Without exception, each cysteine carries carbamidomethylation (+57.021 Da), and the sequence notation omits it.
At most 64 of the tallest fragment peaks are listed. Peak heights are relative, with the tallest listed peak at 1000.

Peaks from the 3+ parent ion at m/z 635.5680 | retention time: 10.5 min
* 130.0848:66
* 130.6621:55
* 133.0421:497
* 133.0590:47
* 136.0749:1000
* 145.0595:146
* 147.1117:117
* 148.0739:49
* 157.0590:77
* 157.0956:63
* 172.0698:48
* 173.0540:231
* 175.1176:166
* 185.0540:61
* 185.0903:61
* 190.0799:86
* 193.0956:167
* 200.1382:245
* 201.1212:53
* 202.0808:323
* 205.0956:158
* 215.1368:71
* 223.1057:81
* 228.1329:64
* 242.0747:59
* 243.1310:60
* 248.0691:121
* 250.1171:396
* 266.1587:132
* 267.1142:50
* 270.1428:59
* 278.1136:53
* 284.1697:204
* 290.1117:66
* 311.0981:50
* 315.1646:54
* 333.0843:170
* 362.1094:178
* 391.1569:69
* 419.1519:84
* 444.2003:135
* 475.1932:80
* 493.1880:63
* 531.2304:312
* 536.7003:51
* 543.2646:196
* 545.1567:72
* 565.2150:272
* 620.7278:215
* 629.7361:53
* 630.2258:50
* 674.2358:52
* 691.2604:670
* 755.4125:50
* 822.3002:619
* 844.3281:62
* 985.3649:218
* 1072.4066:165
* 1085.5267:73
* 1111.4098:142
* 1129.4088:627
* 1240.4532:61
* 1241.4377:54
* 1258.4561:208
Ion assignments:
147.1117  y1 +K
284.1697  y2 +H
444.2003  y3 +C
531.2304  y4 +S
691.2604  y5 +C
822.3002  y6 +M
985.3649  y7 +Y
493.1880  y7++
536.7003  y8++ +S
1129.4088  y9 +G
565.2150  y9++
1258.4561  y10 +E
629.7361  y10++
173.0540  b2 +GD
333.0843  b3 +C
130.0848  y1-NH3
266.1587  y2-H2O
674.2358  y5-NH3
1111.4098  y9-H2O
1240.4532  y10-H2O
1241.4377  y10-NH3
620.7278  y10-H2O++
145.0595  a2
200.1382  internal NL-CO
202.0808  internal SN
215.1368  internal LE-CO
228.1329  internal NL
243.1310  internal LE
248.0691  internal CS
315.1646  internal SNL
362.1094  internal CSN
475.1932  internal CSNL
545.1567  internal CSCH
133.0421  immonium C(cam)
136.0749  immonium Y
What it could be:
* GDCSNLEGSYMCSCHK (0.99)
Mods: only the fixed ones
Calculated mass: 1903.6957 Da
Precursor error: -7.1 ppm
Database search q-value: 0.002
Species: Homo sapiens
Measured neutral mass: 1903.682 Da
Cleavage: one end was not made by the enzyme
Order taken from the database: G1-D2, S4-L6

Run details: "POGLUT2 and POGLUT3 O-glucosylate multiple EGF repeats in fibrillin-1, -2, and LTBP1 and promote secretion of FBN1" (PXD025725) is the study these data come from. Source organism: Homo sapiens. Sample conditions: strain: HEK293T; material: recombinant protein purified from conditioned medium; genotype: wild type; protein: LTBP1. The peptides result from digestion with trypsin. MS2 spectra: HCD, acquired on Q Exactive.